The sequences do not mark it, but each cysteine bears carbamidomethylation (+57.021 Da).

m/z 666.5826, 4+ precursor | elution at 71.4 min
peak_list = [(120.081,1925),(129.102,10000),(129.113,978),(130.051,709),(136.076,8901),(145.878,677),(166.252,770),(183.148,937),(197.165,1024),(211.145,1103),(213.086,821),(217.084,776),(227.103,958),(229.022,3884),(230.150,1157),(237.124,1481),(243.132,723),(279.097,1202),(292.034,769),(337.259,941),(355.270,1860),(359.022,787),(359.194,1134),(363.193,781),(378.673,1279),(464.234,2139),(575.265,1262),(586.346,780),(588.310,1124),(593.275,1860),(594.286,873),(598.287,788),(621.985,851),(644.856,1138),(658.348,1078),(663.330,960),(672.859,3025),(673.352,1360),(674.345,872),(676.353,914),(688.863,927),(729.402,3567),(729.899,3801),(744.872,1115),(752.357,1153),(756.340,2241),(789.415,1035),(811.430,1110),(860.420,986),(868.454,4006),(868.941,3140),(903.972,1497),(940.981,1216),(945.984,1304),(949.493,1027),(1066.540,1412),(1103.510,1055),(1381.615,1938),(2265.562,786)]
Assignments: [(129.113, "imm(R)"), (136.076, "imm(Y)"), (217.084, "y2-H2O"), (337.259, "b3-H2O"), (355.270, "b3"), (359.194, "internal ETK"), (363.193, "y3"), (378.673, "y6 2+"), (464.234, "y4"), (575.265, "y5-H2O"), (593.275, "y5"), (672.859, "b11 2+"), (729.402, "b12 2+"), (729.899, "b12 2+ isotope"), (756.340, "y6"), (868.454, "b14 2+"), (903.972, "b15 2+"), (945.984, "b16-NH3 2+")]
Interpretation: KLLPLNDCRYALYDATYETKES, probability 90%
Error: +2.4 ppm | Share of listed intensity explained: 42% | Bond coverage: 9 of 21 | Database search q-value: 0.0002 | Source protein: Cofilin-2 (CFL2, Q9Y281) | Species: Homo sapiens | Precursor neutral mass: 2662.301 Da | Residues the ladder does not order: K1-L3, P4-A11, Y13-D14, K20-S22

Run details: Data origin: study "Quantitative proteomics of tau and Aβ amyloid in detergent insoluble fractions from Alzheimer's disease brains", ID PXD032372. The sample was sourced from Homo sapiens. Conditions of this sample: material: frontal cortex; clinical group: Alzheimer's disease. Proteins were cut into peptides with Lys-N. Instrument and fragmentation method: Orbitrap Eclipse, HCD.